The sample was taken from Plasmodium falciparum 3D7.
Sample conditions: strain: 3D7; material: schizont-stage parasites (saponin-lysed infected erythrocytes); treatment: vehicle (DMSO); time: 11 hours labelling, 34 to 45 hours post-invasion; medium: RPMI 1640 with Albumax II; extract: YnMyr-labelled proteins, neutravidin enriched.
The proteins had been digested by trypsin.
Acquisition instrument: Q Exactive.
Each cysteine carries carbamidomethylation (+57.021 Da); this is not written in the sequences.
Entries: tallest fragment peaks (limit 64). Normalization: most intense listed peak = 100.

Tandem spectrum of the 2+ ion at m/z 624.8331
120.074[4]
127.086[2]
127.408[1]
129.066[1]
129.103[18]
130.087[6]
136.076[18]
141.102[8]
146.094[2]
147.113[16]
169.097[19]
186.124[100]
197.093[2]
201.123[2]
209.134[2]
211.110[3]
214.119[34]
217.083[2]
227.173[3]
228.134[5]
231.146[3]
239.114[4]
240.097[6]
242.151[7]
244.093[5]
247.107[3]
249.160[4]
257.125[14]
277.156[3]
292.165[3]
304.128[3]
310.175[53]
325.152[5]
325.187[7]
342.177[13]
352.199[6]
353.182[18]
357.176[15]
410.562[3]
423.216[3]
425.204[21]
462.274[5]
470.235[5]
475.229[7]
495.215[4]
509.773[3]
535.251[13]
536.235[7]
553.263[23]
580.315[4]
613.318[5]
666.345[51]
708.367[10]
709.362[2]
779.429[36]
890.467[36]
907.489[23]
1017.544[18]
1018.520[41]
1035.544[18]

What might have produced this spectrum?
NVQQILQDYK [99%]

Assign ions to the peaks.
y1 = 147.113; y2 = 310.175; y3 = 425.204; y4 = 553.263; y5 = 666.345; y6 = 779.429; y7 = 907.489; y8 = 1035.544; b2 = 214.119; b3 = 342.177; b4 = 470.235; y1-H2O = 129.103; y1-NH3 = 130.087; y2-H2O = 292.165; y4-H2O = 535.251; y4-NH3 = 536.235; y7-NH3 = 890.467; y8-H2O = 1017.544; y8-NH3 = 1018.520; b2-NH3 = 197.093; b3-NH3 = 325.152; a2 = 186.124; int(IL) = 227.173; int(VQ) = 228.134; int(QI) = 242.151; int(QD) = 244.093; int(QQ) = 257.125; int(LQD) = 357.176; imm Y = 136.076

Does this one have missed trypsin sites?
The peptide contains none.